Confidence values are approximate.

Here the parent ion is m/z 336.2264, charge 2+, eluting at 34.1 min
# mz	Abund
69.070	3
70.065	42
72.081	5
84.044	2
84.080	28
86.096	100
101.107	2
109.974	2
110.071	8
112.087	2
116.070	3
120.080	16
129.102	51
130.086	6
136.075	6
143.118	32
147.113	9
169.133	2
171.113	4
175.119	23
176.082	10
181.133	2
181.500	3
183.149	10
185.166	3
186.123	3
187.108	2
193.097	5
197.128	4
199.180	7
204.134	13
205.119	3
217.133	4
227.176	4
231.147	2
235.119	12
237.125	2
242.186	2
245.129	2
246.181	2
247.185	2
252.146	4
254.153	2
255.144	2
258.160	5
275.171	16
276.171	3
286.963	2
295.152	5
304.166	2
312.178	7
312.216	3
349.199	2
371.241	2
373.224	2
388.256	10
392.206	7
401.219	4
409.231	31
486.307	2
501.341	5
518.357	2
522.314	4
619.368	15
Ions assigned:
y1 147.11
y2 204.13
y3 275.17
y4 388.26
y5 501.34
b2 171.11
y1-18 129.10
y1-17 130.09
y2-18 186.12
y2-17 187.11
a2 143.12
K-17 immonium 84.08
L/I immonium 86.10
K immonium 101.11
Best candidate: GLLLAGK [98%]
Mass error: +0.7 ppm; Share of listed intensity explained: 48%; Bonds covered: 5 of 6; Protein: GCN1, putative (TGME49_231480, S8GK91); Protein positions: 1083-1089; Protein's organism: Toxoplasma gondii; Neutral mass: 670.438 Da

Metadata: The sample was sourced from Toxoplasma gondii ME49. Sample conditions: strain: ME49; extract: in-gel tryptic digest. Enzymatic digestion was performed using trypsin. Note that the instrument was Orbitrap Eclipse.